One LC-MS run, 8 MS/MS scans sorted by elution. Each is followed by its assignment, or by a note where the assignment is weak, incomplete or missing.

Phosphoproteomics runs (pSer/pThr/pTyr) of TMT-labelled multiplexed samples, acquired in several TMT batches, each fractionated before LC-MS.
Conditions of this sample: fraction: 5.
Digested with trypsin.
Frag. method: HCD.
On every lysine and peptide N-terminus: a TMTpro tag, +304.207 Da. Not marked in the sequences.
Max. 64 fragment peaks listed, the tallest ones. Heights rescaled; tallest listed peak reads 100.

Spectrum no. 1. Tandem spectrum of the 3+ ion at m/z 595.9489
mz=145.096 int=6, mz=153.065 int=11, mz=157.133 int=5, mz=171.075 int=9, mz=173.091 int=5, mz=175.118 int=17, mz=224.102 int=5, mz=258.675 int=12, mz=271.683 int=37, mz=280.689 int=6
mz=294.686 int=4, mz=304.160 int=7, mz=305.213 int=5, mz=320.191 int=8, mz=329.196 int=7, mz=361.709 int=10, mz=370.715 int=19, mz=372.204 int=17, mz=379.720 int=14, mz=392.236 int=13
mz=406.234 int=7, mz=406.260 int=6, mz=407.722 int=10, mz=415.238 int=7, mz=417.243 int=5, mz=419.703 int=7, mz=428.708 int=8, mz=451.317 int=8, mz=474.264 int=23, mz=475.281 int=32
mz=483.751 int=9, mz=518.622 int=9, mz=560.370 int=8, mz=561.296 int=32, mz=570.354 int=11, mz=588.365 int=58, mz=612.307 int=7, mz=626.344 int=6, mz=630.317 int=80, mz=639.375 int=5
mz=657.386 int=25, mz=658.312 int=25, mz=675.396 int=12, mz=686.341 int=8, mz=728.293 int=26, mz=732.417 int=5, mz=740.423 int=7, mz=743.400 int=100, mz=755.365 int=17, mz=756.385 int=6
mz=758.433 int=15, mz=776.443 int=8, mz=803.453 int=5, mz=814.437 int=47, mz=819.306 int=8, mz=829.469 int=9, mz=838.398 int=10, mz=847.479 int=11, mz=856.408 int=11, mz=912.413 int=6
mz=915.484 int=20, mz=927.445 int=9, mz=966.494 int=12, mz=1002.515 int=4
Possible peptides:
  TS(ph)LSTALS(ph)SGLER (95%)
Chemical formula: C62[13C]7H123N17[15N]2O31P2
Error: -1.9 ppm
Intensity explained: 61%
Fragment assignments: internal TA-CO = 145.096 | internal TA = 173.091 | y_1 = 175.118 | y_2 = 304.160 | tag ion = 305.213 | y_7-H3PO4(2+) = 372.204 | b_1 = 406.260 | y_8-H3PO4(2+) = 407.722 | y_3 = 417.243 | y_4 = 474.264 | b_2-H3PO4 = 475.281 | y_5 = 561.296 | b_3-H3PO4 = 588.365 | y_6-H3PO4 = 630.317 | b_4-H3PO4 = 675.396 | b_3 = 686.341 | y_6 = 728.293 | y_7-H3PO4 = 743.400 | b_4-H2O = 755.365 | b_5-H3PO4 = 776.443 | y_8-H3PO4 = 814.437 | b_6-H3PO4 = 847.479 | b_5-H2O = 856.408 | y_8 = 912.413 | y_9-H3PO4 = 915.484 | b_6-H2O = 927.445 | y_10-H3PO4 = 1002.515

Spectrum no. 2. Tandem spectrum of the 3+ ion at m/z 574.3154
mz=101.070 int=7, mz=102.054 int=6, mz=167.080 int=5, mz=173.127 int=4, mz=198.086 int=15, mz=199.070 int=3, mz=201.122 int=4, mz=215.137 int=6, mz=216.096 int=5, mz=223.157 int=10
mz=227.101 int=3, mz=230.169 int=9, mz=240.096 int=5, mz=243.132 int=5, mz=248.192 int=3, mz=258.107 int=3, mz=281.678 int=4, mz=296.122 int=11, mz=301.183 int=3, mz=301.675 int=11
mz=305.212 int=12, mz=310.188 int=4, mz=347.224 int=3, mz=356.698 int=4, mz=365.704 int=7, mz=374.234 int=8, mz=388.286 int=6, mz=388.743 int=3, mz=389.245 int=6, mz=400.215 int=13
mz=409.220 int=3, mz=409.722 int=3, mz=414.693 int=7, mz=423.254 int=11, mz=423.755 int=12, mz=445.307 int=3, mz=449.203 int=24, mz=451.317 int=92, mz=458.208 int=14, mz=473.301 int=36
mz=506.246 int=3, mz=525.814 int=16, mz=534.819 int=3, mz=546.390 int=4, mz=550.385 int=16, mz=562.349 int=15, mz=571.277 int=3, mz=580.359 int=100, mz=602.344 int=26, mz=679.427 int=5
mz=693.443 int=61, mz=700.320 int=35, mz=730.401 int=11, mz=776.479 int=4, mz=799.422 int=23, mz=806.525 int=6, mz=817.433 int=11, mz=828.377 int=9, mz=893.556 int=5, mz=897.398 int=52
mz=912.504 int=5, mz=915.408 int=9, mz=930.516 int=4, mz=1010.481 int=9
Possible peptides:
  S(ph)VEQSLLEK (99%)
Chemical formula: C60[13C]14H128N13[15N]4O26P
Error: -3.6 ppm
Intensity explained: 68%
Fragment assignments: imm Q = 101.070 | imm E = 102.054 | internal SL-CO = 173.127 | internal QS-H2O = 198.086 | internal SL = 201.122 | internal LE-CO = 215.137 | internal QS = 216.096 | internal EQ-H2O = 240.096 | internal LE = 243.132 | internal EQ = 258.107 | y_2-H2O(2+) = 281.678 | tag ion = 305.212 | y_3(2+) = 347.224 | y_1 = 451.317 | b_2-H3PO4 = 473.301 | y_2-H2O = 562.349 | b_2 = 571.277 | y_2 = 580.359 | b_3-H3PO4 = 602.344 | y_3 = 693.443 | b_3 = 700.320 | b_4-H3PO4 = 730.401 | y_4 = 806.525 | b_5-H3PO4 = 817.433 | b_4 = 828.377 | y_5 = 893.556 | b_5-H2O = 897.398 | b_5 = 915.408 | b_6-H3PO4 = 930.516 | b_6-H2O = 1010.481

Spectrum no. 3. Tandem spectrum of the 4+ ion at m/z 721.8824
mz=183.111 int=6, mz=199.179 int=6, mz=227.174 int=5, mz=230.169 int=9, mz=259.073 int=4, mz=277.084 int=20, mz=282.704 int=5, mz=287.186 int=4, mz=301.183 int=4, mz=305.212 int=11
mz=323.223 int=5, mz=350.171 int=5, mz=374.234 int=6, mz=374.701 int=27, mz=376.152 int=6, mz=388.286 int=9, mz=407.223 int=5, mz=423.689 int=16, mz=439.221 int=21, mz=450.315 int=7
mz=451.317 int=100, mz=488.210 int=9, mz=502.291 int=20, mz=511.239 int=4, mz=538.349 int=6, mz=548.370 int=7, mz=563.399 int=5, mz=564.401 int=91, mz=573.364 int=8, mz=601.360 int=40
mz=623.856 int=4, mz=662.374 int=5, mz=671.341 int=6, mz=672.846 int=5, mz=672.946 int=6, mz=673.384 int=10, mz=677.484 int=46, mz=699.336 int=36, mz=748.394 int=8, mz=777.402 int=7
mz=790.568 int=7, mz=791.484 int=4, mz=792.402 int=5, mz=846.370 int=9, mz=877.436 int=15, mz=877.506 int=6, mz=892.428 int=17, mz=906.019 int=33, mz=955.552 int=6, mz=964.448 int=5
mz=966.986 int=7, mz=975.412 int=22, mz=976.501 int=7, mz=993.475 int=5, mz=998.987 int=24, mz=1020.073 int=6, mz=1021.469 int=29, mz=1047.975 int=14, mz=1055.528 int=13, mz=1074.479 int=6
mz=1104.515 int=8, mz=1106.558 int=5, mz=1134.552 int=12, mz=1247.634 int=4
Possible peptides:
  S(ph)QVM(ox)EVGGDKDDEIILK (99%)
Chemical formula: C103[13C]21H210N23[15N]6O43PS
Error: -4.1 ppm
Intensity explained: 68%
Fragment assignments: internal II-CO = 199.179 | internal II = 227.174 | internal M(ox)E-H2O = 259.073 | internal M(ox)E = 277.084 | y_2(2+) = 282.704 | tag ion = 305.212 | internal VM(ox)E = 376.152 | y_1 = 451.317 | b_2-H3PO4 = 502.291 | y_2 = 564.401 | b_3-H3PO4 = 601.360 | internal GGDK = 662.374 | a_3 = 671.341 | y_3 = 677.484 | b_3 = 699.336 | b_4-H3PO4 = 748.394 | y_4 = 790.568 | y_8(2+) = 791.484 | internal KDDE = 792.402 | b_4 = 846.370 | b_5-H3PO4 = 877.436 | y_10(2+) = 877.506 | y_11(2+) = 906.019 | y_12(2+) = 955.552 | b_5 = 975.412 | b_6-H3PO4 = 976.501 | b_13-H3PO4(2+) = 998.987 | y_13(2+) = 1020.073 | b_13(2+) = 1047.975 | b_14-H3PO4(2+) = 1055.528 | b_6 = 1074.479 | b_14(2+) = 1104.515

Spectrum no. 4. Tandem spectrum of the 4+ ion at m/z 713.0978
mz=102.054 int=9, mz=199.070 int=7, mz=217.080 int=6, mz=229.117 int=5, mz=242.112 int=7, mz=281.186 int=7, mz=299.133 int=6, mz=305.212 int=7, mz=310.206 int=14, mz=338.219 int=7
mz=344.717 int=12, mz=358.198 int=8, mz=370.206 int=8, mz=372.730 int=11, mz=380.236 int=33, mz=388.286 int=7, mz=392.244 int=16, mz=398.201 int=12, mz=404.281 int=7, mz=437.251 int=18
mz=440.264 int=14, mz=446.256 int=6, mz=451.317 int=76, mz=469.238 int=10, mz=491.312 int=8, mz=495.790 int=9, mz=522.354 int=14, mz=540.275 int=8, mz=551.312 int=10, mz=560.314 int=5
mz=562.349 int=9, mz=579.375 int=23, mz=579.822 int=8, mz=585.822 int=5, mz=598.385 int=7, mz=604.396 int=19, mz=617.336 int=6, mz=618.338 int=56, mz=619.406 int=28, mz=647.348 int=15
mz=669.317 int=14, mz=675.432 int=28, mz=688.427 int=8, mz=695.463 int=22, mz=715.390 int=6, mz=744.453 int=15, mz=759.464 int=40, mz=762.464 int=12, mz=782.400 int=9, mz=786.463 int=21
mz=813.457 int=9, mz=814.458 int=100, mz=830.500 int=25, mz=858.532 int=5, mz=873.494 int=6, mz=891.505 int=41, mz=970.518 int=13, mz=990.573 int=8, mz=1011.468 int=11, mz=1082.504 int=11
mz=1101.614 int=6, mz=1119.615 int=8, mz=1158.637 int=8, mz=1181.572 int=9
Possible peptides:
  VSIASEVES(ph)TASS(ph)PSSSSLQK (30%)
  VSIASEVEST(ph)ASS(ph)PSSSSLQK (15%)
  VSIASEVESTAS(ph)S(ph)PSSSSLQK (5%)
Fragment assignments for the first candidate: imm E = 102.054 | tag ion = 305.212 | y_3-NH3(2+) = 338.219 | b_1 = 404.281 | y_1 = 451.317 | b_2 = 491.312 | y_8-H2O(2+) = 560.314 | y_2-NH3 = 562.349 | y_2 = 579.375 | b_3 = 604.396 | y_10-H3PO4(2+) = 647.348 | b_4 = 675.432 | b_5-H2O = 744.453 | b_5 = 762.464 | b_6-H2O = 873.494 | b_6 = 891.505 | b_7 = 990.573 | b_8-H2O = 1101.614 | b_8 = 1119.615

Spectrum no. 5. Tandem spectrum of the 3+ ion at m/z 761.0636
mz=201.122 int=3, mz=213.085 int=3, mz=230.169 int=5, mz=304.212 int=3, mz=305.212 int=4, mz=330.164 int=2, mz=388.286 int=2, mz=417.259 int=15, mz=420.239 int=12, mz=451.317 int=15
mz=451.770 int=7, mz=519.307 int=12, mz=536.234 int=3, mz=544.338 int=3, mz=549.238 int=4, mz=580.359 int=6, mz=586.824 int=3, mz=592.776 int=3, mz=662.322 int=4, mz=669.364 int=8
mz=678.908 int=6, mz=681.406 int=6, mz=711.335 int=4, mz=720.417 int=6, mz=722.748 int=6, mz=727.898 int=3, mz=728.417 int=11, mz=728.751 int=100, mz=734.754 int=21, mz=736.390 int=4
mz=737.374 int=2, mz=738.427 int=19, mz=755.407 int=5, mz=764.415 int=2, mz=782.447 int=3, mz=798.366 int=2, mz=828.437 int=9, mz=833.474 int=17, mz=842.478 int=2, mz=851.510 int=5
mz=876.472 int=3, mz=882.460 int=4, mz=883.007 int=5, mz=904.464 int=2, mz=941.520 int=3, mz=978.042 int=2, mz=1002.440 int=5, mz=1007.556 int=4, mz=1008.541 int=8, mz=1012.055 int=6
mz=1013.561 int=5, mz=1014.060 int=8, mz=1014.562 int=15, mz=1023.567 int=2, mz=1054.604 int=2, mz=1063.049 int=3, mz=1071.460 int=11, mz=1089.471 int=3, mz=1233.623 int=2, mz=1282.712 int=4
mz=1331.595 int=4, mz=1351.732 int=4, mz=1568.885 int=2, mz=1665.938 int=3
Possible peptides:
  GS(ph)ISSGESIEVLGTEK (75%)
  GSIS(ph)SGESIEVLGTEK (15%)
  GSISS(ph)GESIEVLGTEK (5%)
Fragment assignments for the first candidate: tag ion = 305.212 | internal ESI = 330.164 | y_1 = 451.317 | b_3-H3PO4 = 544.338 | y_2 = 580.359 | y_3 = 681.406 | b_4-H2O = 711.335 | y_4-H2O = 720.417 | y_4 = 738.427 | b_5-H2O = 798.366 | y_5 = 851.510 | b_7-H3PO4 = 904.464 | b_7 = 1002.440 | b_8-H2O = 1071.460 | b_8 = 1089.471 | b_10-H3PO4 = 1233.623 | b_10 = 1331.595

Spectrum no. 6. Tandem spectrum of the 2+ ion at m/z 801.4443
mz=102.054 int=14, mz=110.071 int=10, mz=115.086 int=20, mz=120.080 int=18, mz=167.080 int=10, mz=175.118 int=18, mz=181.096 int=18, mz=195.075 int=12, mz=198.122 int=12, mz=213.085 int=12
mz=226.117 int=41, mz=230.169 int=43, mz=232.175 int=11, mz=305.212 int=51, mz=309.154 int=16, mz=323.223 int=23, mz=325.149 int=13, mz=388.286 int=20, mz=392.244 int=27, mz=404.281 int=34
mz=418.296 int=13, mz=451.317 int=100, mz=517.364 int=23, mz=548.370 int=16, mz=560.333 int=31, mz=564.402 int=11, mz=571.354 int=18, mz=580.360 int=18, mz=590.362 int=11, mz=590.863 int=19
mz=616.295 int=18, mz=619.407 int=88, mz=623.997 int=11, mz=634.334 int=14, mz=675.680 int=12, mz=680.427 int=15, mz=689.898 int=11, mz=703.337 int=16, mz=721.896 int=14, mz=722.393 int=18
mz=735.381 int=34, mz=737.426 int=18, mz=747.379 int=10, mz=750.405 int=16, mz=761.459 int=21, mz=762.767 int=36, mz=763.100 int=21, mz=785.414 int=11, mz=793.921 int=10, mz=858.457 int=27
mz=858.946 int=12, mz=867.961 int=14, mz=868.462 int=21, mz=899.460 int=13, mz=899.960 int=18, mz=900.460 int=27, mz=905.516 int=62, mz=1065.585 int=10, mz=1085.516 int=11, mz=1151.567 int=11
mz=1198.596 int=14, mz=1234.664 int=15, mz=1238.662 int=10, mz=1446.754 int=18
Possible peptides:
  VLYY(ph)VEK (95%)
Chemical formula: C61[13C]14H119N10[15N]4O21P
Error: -1.4 ppm
Intensity explained: 21%
Fragment assignments: imm E = 102.054 | tag ion = 305.212 | b_1 = 404.281 | y_1 = 451.317 | b_2 = 517.364 | y_2 = 580.360 | b_3 = 680.427 | y_5 = 1085.516 | b_6 = 1151.567 | y_6 = 1198.596

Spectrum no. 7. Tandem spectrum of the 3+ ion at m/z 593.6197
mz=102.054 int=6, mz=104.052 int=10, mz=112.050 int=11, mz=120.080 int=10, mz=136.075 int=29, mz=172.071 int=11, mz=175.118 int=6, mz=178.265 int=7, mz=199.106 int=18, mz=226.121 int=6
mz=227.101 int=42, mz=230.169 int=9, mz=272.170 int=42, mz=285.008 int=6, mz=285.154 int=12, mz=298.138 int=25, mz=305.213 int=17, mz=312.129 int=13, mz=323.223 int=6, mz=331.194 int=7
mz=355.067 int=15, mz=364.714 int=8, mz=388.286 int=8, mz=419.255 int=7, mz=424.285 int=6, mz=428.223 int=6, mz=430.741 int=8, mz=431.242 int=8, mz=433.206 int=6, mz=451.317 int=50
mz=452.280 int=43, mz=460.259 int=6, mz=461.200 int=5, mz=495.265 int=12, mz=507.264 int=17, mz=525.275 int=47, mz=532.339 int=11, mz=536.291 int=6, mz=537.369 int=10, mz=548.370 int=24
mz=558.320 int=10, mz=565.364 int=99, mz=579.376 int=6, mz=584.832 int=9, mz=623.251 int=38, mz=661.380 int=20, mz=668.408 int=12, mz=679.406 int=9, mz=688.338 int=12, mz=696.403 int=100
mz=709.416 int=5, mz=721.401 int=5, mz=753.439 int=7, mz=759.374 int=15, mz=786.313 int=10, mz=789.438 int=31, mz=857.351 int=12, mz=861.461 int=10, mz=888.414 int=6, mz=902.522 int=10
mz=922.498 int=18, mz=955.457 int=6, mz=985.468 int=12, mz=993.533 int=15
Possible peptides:
  FLMPEAYPSS(ph)PR (90%)
  FLMPEAYPS(ph)SPR (10%)
Chemical formula: C72[13C]7H121N16[15N]2O24PS
Error: -3.5 ppm
Intensity explained: 64%
Fragment assignments for the first candidate: imm E = 102.054 | imm M = 104.052 | imm F = 120.080 | imm Y = 136.075 | y_1 = 175.118 | internal PE-CO = 199.106 | internal PE = 227.101 | y_2 = 272.170 | internal PEA = 298.138 | tag ion = 305.213 | y_5(2+) = 312.129 | a_1 = 424.285 | y_4-H3PO4 = 428.223 | b_1 = 452.280 | internal PEAY = 461.200 | y_5-H3PO4 = 525.275 | a_2 = 537.369 | b_2 = 565.364 | y_5 = 623.251 | a_3 = 668.408 | y_6-H3PO4 = 688.338 | b_3 = 696.403 | y_7-H3PO4 = 759.374 | y_6 = 786.313 | y_7 = 857.351 | y_8-H3PO4 = 888.414 | b_5 = 922.498 | y_9-H3PO4 = 985.468 | b_6 = 993.533

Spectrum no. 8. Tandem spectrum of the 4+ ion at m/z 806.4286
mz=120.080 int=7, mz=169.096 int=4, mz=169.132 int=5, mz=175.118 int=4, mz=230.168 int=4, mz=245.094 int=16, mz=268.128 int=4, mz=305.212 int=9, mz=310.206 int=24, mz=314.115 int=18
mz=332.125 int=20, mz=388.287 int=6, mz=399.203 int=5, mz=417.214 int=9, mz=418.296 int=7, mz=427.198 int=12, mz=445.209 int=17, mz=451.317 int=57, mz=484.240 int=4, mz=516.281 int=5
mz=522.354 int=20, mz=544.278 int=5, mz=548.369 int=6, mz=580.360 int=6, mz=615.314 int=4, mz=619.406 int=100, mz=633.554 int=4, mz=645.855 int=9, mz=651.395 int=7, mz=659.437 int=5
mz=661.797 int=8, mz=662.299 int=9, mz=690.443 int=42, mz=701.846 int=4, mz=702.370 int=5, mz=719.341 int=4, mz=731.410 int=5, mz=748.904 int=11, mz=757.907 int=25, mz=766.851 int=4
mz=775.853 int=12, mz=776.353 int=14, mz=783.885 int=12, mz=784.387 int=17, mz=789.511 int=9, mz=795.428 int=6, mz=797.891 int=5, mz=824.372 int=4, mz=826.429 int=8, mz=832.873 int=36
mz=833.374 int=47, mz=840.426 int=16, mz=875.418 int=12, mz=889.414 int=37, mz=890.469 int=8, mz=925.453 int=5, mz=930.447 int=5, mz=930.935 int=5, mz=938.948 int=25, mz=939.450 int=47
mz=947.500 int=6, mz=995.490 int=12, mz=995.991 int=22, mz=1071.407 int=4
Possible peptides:
  LRSESS(ph)YDIDNIVIPM(ox)SLVAPAK (40%)
  LRSES(ph)SYDIDNIVIPM(ox)SLVAPAK (30%)
  LRS(ph)ESSYDIDNIVIPM(ox)SLVAPAK (15%)
  LRSESSY(ph)DIDNIVIPM(ox)SLVAPAK (10%)
Fragment assignments for the first candidate: internal AP = 169.096 | internal PM(ox) = 245.094 | tag ion = 305.212 | y_3(2+) = 310.206 | internal PM(ox)S-H2O = 314.115 | internal PM(ox)S = 332.125 | b_1 = 418.296 | internal IPM(ox)S = 445.209 | y_1 = 451.317 | y_2 = 522.354 | internal PM(ox)SLV = 544.278 | internal PM(ox)SLVA = 615.314 | y_3 = 619.406 | b_8(2+) = 661.797 | b_8(2+) isotope = 662.299 | y_4 = 690.443 | b_10-H2O(2+) = 766.851 | b_10(2+) = 775.853 | b_10(2+) isotope = 776.353 | b_11-H3PO4(2+) = 783.885 | b_11-H3PO4(2+) isotope = 784.387 | y_5 = 789.511 | b_11(2+) = 832.873 | b_11(2+) isotope = 833.374 | b_12-H3PO4(2+) = 840.426 | b_12(2+) = 889.414 | b_13(2+) = 938.948 | b_13(2+) isotope = 939.450 | b_14(2+) = 995.490 | b_14(2+) isotope = 995.991